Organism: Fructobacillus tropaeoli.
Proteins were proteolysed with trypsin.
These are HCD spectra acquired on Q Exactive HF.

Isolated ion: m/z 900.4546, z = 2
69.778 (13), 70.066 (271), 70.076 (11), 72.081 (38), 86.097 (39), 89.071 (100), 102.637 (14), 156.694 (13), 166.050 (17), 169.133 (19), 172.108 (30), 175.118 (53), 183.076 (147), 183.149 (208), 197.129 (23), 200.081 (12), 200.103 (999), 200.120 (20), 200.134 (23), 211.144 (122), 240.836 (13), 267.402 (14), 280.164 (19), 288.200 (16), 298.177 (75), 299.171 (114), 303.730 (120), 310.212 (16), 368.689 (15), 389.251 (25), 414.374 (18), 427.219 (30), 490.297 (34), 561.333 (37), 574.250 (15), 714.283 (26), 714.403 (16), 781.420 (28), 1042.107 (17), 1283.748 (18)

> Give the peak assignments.
175.12 -> y(1) +R, 288.20 -> y(2) +L, 389.25 -> y(3) +T, 490.30 -> y(4) +T, 561.33 -> y(5) +A, 781.42 -> y(7) +GY, 200.10 -> b(2) +AQ, 299.17 -> b(3) +V, 183.08 -> b(2)-NH3, 172.11 -> a(2), 169.13 -> int(VP-CO), 183.15 -> int(PL-CO), 197.13 -> int(VP), 211.14 -> int(PL), 280.16 -> int(PLS-H2O), 298.18 -> int(PLS), 310.21 -> int(VPL), 427.22 -> int(PLSE), 574.25 -> int(PLSEM(ox)), 70.07 -> immonium P, 72.08 -> immonium V, 86.10 -> immonium L/I

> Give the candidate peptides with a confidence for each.
AQVPLSEM(ox)FGYATTLR
Assignment confidence: confident, 99%
Also possible: none in contention

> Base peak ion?
What appears at m/z 200.103 is b(2), namely the first 2 residues (AQ), charge 1+.

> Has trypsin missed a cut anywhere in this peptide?
Zero missed sites.